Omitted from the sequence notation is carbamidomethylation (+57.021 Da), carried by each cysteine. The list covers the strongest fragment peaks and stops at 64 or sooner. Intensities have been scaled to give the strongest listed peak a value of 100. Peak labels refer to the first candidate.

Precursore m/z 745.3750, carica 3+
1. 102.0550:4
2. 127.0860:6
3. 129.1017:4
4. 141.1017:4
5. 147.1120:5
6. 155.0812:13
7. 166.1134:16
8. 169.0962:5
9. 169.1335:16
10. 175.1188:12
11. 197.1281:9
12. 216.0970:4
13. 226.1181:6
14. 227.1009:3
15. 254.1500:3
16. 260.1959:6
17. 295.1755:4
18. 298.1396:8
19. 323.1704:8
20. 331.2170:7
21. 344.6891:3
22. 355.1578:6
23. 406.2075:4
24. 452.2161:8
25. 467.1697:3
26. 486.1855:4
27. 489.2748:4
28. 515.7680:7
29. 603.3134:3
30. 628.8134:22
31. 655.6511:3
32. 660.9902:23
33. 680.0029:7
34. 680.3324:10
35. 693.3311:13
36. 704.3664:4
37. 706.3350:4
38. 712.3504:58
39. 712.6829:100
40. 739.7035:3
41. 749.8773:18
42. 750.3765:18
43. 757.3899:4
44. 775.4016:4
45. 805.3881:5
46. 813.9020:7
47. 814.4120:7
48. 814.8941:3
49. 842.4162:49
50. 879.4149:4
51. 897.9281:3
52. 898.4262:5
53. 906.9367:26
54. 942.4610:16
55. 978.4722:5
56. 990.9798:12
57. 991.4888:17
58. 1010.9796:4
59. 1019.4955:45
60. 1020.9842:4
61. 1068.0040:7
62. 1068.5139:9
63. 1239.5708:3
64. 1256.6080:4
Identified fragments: y(1) +R at 175.1188 | y(2) +R at 331.2170 | y(2)++ at 166.1134 | y(5)++ +EVE at 344.6891 | y(9)++ at 515.7680 | y(11) +PE at 1256.6080 | y(11)++ at 628.8134 | y(12)++ +E at 693.3311 | y(13)++ +L at 749.8773 | y(14)++ +Q at 813.9020 | y(15)++ +G at 842.4162 | y(16)++ +E at 906.9367 | y(17)++ +A at 942.4610 | y(18)++ +P at 990.9798 | y(18)+++ at 660.9902 | y(19)++ +G at 1019.4955 | y(20)++ +P at 1068.0040 | y(20)+++ at 712.3504 | b(2) +VP at 197.1281 | b(3) +G at 254.1500 | b(10) at 978.4722 | y(14)-NH3++ at 805.3881 | y(16)-H2O++ at 897.9281 | y(16)-NH3++ at 898.4262 | y(19)-NH3++ at 1010.9796 | a(2) at 169.1335 | parent-NH3+++ at 739.7035 | internal-PG-CO at 127.0860 | internal-PA-CO at 141.1017 | internal-PG at 155.0812 | internal-PA at 169.0962 | internal-GPA at 226.1181 | internal-EP at 227.1009 | internal-PAE at 298.1396 | internal-PGPA at 323.1704 | internal-GPAE at 355.1578 | internal-PGPAE at 452.2161 | Imm-E at 102.0550 | y(20)+++ M+1 at 712.6829 | y(13)++ M+1 at 750.3765 | y(18)++ M+1 at 991.4888 | y(20)++ M+1 at 1068.5139
Best match: VPGPAEGQLEPEAAAEEVERR (very strong, 99%)
PTMs: none
Elemental formula: C94H152N28O35
Neutral mass: 2233.103 Da
Order taken from the database: P11-E12, A13-E16, E17-E19

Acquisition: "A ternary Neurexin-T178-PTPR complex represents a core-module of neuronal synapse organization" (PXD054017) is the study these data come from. Species listed for the study: Mus musculus and Rattus norvegicus. Conditions of this sample: genotype: T178B knockdown (shRNA); treatment: affinity purification with anti-PTPRS; method: Q Exactive HF-X, HCD top25. The proteins were cleaved with trypsin.